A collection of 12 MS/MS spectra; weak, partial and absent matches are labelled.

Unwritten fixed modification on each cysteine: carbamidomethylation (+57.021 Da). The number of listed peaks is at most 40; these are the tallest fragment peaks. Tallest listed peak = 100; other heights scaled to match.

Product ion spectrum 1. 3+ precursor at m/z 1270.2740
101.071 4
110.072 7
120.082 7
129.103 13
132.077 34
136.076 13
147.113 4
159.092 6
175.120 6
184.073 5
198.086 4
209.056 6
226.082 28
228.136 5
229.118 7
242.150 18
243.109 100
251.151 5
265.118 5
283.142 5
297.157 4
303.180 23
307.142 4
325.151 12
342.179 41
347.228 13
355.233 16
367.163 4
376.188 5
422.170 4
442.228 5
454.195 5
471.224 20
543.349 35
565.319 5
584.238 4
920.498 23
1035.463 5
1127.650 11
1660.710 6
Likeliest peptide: NQVEFYFSDSN[Deamidated]LPTDKFMWETTGGVENKPVSLK 0.30 or NQVEFYFSDSNLPTDKFMWETTGGVENKPVSLK as its M+1 isotope 0.25 or another sequence or form 0.45
A deamidated peptide is hard to tell from a heavier isotope of the unmodified one.
Peak labels for the first candidate: {"y1": 147.113, "y3": 347.228, "y5": 543.349, "y11": 1127.650, "b2": 243.109, "b3": 342.179, "b4": 471.224, "y1-H2O": 129.103, "b2-NH3": 226.082, "b3-NH3": 325.151, "b4-NH3": 454.195, "internal QV": 228.136, "internal VE": 229.118, "internal VEF": 376.188, "internal PTDK": 442.228, "immonium Q": 101.071, "immonium F": 120.082, "immonium Y": 136.076, "immonium W": 159.092}

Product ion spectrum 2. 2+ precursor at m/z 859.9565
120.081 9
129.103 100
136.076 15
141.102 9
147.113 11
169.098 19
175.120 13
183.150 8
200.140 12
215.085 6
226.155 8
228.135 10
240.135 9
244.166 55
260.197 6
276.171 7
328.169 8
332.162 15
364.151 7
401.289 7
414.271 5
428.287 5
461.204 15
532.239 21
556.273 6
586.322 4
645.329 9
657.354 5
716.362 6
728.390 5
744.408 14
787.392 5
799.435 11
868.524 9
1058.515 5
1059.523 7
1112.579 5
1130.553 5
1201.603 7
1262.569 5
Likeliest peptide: FKPAYEAIAAAGDAVPK 0.99
Modified residues: none
Chemical formula: C80H123N19O23
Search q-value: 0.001
Cleavage: one end was not made by the enzyme
Peak labels: {"y1": 147.113, "y2": 244.166, "y4": 414.271, "y6": 586.322, "y7": 657.354, "y8": 728.390, "y9": 799.435, "y12": 1112.579, "b2": 276.171, "y1-H2O": 129.103, "y2-H2O": 226.155, "internal PAY": 332.162, "internal AYE": 364.151, "internal PAYE": 461.204, "internal PAYEA": 532.239, "internal PAYEAI": 645.329, "immonium F": 120.081, "immonium Y": 136.076}

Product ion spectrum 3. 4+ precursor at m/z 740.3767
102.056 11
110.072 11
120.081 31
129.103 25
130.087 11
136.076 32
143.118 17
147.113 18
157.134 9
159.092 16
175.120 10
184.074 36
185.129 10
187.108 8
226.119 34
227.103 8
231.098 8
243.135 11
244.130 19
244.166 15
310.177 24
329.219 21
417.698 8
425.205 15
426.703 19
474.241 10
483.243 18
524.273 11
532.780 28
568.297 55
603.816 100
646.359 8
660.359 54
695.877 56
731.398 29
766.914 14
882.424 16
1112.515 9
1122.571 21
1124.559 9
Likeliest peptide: DTRPSGHTLVAALAAALEATETEQVDYK as its M+1 isotope 0.99
Modified residues: none
Chemical formula: C127H205N35O46
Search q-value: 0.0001
Peak labels: {"y1": 147.113, "y2": 310.177, "y3": 425.205, "y4": 524.273, "y7": 882.424, "y9": 1112.515, "b8²⁺": 426.703, "b9²⁺": 483.243, "b10²⁺": 532.780, "b11²⁺": 568.297, "b12²⁺": 603.816, "b13²⁺": 660.359, "b14²⁺": 695.877, "b15²⁺": 731.398, "b16²⁺": 766.914, "y1-H2O": 129.103, "y1-NH3": 130.087, "b8-H2O²⁺": 417.698, "b9-H2O²⁺": 474.241, "internal AL-CO": 157.134, "internal AL": 185.129, "internal TE": 231.098, "internal LE": 243.135, "immonium E": 102.056, "immonium H": 110.072, "immonium Y": 136.076}

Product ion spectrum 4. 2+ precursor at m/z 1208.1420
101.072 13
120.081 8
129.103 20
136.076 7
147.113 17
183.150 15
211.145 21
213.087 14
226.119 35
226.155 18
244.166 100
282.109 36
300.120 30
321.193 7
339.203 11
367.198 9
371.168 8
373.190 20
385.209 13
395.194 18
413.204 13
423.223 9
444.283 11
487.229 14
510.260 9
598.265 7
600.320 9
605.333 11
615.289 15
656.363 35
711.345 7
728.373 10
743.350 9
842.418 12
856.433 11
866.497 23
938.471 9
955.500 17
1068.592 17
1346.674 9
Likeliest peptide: IPQFNQQVLYDTTPLPDSIPK as its M+1 isotope 0.99
Modified residues: none
Chemical formula: C111H172N26O34
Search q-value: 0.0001
Peak labels: {"y1": 147.113, "y2": 244.166, "y4": 444.283, "y6": 656.363, "y8": 866.497, "b2": 211.145, "b3": 339.203, "b5": 600.320, "b6": 728.373, "b7": 856.433, "b8": 955.500, "b9": 1068.592, "b11": 1346.674, "y1-H2O": 129.103, "y2-H2O": 226.155, "b3-H2O": 321.193, "b6-NH3": 711.345, "b8-NH3": 938.471, "a2": 183.150, "internal PD": 213.087, "internal PQ": 226.119, "internal PDS-H2O": 282.109, "internal PDS": 300.120, "internal NQQ": 371.168, "internal PQF": 373.190, "internal LPDS": 413.204, "internal PLPD": 423.223, "internal PQFN": 487.229, "internal PLPDS": 510.260, "internal PQFNQ": 615.289, "internal PQFNQQ": 743.350, "immonium Q": 101.072, "immonium F": 120.081, "immonium Y": 136.076}

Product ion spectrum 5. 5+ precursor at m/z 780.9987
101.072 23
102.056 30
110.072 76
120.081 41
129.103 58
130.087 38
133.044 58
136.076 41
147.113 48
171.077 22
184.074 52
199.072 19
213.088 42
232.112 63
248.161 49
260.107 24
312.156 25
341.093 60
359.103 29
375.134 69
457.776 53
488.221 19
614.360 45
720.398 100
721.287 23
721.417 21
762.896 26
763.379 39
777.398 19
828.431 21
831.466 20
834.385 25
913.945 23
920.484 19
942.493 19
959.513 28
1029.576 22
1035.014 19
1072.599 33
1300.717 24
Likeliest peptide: QSCYSLIHEVLDRLEIESASEPDVVDGRPTLAATK as its M+2 isotope 0.60 or another sequence or form 0.40
Peak labels: {"y1": 147.113, "y2": 248.161, "y9²⁺": 457.776, "y10": 1029.576, "y12²⁺": 614.360, "y14²⁺": 720.398, "y16²⁺": 828.431, "y1-H2O": 129.103, "y1-NH3": 130.087, "b2-NH3": 199.072, "b3-NH3": 359.103, "b7-H2O": 834.385, "b15-NH3²⁺": 913.945, "b17-NH3²⁺": 1035.014, "a1": 101.072, "internal PD": 213.088, "internal PDV": 312.156, "immonium E": 102.056, "immonium H": 110.072, "immonium C(cam)": 133.044, "immonium Y": 136.076}

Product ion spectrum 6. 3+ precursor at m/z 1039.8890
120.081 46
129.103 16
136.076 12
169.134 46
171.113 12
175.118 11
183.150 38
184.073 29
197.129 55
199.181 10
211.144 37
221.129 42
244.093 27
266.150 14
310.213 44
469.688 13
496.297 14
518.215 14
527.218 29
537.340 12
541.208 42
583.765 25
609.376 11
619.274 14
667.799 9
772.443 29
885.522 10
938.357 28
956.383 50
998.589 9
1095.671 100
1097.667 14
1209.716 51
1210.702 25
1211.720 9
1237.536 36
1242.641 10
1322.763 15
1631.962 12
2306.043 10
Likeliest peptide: TFPPACDPSSGSPLAPVLLNPLIYLLHAR as its M+1 isotope 0.75 or TFPPACDPSSGSPLAPVLLN[Deamidated]PLIYLLHAR 0.15
A deamidated peptide is hard to tell from a heavier isotope of the unmodified one.
Peak labels for the first candidate: {"y1": 175.118, "y4": 496.297, "y5": 609.376, "y6": 772.443, "y7": 885.522, "y9": 1095.671, "y10": 1209.716, "a2": 221.129, "internal PPA": 266.150, "internal PVL": 310.213, "internal PVLLN": 537.340, "internal PPACD": 541.208, "immonium F": 120.081, "immonium Y": 136.076}

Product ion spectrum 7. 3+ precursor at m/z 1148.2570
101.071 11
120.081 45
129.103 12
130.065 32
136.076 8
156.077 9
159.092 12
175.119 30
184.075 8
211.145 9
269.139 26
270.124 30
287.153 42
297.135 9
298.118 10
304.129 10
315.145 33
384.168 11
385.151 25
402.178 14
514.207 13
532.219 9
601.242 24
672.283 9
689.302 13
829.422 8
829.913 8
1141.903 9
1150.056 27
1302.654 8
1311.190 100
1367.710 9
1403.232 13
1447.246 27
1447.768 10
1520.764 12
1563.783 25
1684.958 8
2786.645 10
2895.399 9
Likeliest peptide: QWSFSAIPLIGQLVAGDRDSYQYLVESIER as its M+2 isotope 0.60 or another sequence or form 0.40
Peak labels: {"y1": 175.119, "y13²⁺": 829.422, "y23²⁺": 1311.190, "y24²⁺": 1367.710, "y25²⁺": 1403.232, "y28²⁺": 1563.783, "b2": 315.145, "b3": 402.178, "y23-NH3²⁺": 1302.654, "b2-H2O": 297.135, "b2-NH3": 298.118, "b3-H2O": 384.168, "b3-NH3": 385.151, "b4-NH3": 532.219, "b6-H2O": 689.302, "a1": 101.071, "a2": 287.153, "prec-NH3³⁺": 1141.903, "internal IP": 211.145, "immonium F": 120.081, "immonium Y": 136.076, "immonium W": 159.092}

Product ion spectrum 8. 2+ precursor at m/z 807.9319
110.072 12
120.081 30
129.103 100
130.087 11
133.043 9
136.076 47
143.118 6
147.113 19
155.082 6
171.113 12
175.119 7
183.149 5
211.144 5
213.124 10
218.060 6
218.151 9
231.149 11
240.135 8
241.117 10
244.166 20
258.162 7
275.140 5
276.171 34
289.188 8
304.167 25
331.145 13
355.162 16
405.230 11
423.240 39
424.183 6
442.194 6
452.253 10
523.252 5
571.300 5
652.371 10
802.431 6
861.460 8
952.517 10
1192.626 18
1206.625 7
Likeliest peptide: FKFPE[Methyl]NSVSLYAAK 0.85 or another sequence or form 0.15
Modified residues: methylation on E5
Chemical formula: C77H115N17O21
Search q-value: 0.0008
Peak labels: {"y1": 147.113, "y2": 218.151, "y3": 289.188, "y4": 452.253, "y6": 652.371, "y9": 952.517, "y11": 1192.626, "b2": 276.171, "b3": 423.240, "y1-H2O": 129.103, "y1-NH3": 130.087, "b2-H2O": 258.162, "b3-H2O": 405.230, "internal PE[Methyl]-CO": 213.124, "internal PE[Methyl]": 241.117, "internal PE[Methyl]N": 355.162, "internal PE[Methyl]NS": 442.194, "immonium F": 120.081, "immonium Y": 136.076}

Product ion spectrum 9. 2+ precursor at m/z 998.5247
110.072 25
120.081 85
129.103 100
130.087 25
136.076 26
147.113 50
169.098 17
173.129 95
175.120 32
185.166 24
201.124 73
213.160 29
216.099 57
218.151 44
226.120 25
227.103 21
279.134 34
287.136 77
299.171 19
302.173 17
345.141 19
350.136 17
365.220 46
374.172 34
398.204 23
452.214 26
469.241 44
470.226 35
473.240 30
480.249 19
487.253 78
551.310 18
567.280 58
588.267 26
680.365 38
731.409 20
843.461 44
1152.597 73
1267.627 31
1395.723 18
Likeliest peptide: SITNALKDPEFVISDFAK as its M+1 isotope 0.99
Modified residues: none
Chemical formula: C91H143N21O29
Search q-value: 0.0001
Peak labels: {"y1": 147.113, "y2": 218.151, "y3": 365.220, "y4": 480.249, "y5": 567.280, "y6": 680.365, "y10": 1152.597, "y11": 1267.627, "y12": 1395.723, "b2": 201.124, "b3": 302.173, "b5": 487.253, "b8": 843.461, "y1-H2O": 129.103, "y1-NH3": 130.087, "b4-H2O": 398.204, "b5-H2O": 469.241, "b5-NH3": 470.226, "a2": 173.129, "internal VI-CO": 185.166, "internal VI": 213.160, "internal TN": 216.099, "internal PE": 227.103, "internal TNA": 287.136, "internal NAL": 299.171, "internal SDF": 350.136, "internal PEF": 374.172, "internal PEFV": 473.240, "immonium F": 120.081}

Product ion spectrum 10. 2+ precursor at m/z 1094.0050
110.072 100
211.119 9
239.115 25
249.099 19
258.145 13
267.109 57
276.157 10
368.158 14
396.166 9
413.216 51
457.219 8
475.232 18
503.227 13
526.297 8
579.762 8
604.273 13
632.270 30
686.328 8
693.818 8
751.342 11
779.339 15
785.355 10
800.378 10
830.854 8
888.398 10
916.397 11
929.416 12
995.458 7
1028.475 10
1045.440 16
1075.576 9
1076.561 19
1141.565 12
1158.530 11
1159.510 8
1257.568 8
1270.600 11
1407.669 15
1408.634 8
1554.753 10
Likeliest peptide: YTTHEFHELVENCIHEK as its M+1 isotope 0.99
Modified residues: only the fixed ones
Chemical formula: C96H140N26O31S
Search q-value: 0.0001
Peak labels: {"y2": 276.157, "y3": 413.216, "y4": 526.297, "y5": 686.328, "y6": 800.378, "y7": 929.416, "y8": 1028.475, "y9": 1141.565, "y10": 1270.600, "y11": 1407.669, "y12": 1554.753, "b4": 503.227, "b5": 632.270, "b6": 779.339, "b7": 916.397, "b8": 1045.440, "b9": 1158.530, "b9²⁺": 579.762, "b10": 1257.568, "b11²⁺": 693.818, "b13²⁺": 830.854, "y2-H2O": 258.145, "a4": 475.232, "a5": 604.273, "a6": 751.342, "a7": 888.398, "internal TH-CO": 211.119, "internal TH": 239.115, "internal HE-H2O": 249.099, "internal HE": 267.109, "internal THE": 368.158, "immonium H": 110.072}

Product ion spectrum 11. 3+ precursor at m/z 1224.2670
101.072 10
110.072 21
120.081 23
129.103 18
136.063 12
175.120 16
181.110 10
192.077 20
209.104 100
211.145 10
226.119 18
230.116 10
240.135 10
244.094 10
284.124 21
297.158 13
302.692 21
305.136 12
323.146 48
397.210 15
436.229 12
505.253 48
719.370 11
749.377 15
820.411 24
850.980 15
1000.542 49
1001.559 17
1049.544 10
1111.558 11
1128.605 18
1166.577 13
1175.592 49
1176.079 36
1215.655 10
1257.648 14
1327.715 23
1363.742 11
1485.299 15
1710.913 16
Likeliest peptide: AHNLS[Phospho]PFAPQPSRVS[Phospho]PLPTAALEQPIALSETGGR as its M+1 isotope 0.70 or AHNLS[Phospho]PFAPQPS[Phospho]RVSPLPTAALEQPIALSETGGR as its M+1 isotope 0.20
The peaks do not settle the modification site.
Peak labels for the first candidate: {"y1": 175.120, "y7": 719.370, "y10": 1000.542, "y11": 1128.605, "y12": 1257.648, "y17": 1710.913, "b2": 209.104, "b3": 323.146, "b4": 436.229, "y26-H3PO4²⁺": 1327.715, "y29-H3PO4²⁺": 1485.299, "b3-H2O": 305.136, "b5-H3PO4": 505.253, "b7-H3PO4": 749.377, "b8-H3PO4": 820.411, "a2": 181.110, "internal PL": 211.145, "internal PQ": 226.119, "internal APQ": 297.158, "immonium Q": 101.072, "immonium H": 110.072, "immonium F": 120.081}

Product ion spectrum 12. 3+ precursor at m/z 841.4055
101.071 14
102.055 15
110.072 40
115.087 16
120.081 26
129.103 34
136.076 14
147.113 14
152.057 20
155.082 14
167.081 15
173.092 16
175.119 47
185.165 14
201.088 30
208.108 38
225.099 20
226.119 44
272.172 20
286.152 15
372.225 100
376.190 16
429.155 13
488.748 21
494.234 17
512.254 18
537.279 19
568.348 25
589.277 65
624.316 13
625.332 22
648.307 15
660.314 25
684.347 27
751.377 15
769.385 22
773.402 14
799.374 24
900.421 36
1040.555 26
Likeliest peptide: HSSSIIGSSSPPQSGSIYT[Phospho]PVPQK as its M+1 isotope 0.50 or HSSSIIGSSS[Phospho]PPQSGSIYTPVPQK as its M+1 isotope 0.20 or HSSSIIGSSSPPQSGS[Phospho]IYTPVPQK as its M+1 isotope 0.10 or another sequence or form 0.20
The peaks do not settle the modification site.
Peak labels for the first candidate: {"y1": 147.113, "y3": 372.225, "y5": 568.348, "b2": 225.099, "b6": 625.332, "b8": 769.385, "y1-H2O": 129.103, "b5-H2O": 494.234, "b8-H2O": 751.377, "b8-H2O²⁺": 376.190, "immonium Q": 101.071, "immonium H": 110.072, "immonium Y": 136.076}

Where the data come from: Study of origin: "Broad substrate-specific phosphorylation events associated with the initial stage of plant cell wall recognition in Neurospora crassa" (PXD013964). organism=Neurospora crassa. Protease used: trypsin. Recorded on Q Exactive.